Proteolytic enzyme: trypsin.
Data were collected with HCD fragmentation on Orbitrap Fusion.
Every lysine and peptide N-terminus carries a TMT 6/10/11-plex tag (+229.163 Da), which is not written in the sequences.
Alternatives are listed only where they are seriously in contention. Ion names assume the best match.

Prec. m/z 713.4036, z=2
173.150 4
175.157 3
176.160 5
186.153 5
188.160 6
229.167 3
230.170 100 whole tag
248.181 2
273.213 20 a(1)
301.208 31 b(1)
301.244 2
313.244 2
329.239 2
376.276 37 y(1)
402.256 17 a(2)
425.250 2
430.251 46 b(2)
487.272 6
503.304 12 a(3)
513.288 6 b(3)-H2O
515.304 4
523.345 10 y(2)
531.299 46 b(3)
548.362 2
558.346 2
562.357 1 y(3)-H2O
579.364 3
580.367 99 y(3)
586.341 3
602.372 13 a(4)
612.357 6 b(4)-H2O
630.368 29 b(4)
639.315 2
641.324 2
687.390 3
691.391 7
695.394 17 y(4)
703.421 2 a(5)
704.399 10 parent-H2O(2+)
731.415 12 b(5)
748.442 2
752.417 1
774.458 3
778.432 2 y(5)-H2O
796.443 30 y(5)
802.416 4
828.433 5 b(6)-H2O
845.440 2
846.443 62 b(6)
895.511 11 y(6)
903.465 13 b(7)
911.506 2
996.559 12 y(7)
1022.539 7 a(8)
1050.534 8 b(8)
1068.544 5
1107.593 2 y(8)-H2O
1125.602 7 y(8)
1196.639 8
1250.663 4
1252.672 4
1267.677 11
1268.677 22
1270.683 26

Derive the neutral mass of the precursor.
1424.793 Da, i.e. (m/z − 1.00728) × 2.

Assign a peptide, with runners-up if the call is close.
AETVTDGFK, secure, 99%

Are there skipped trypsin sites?
Zero missed sites.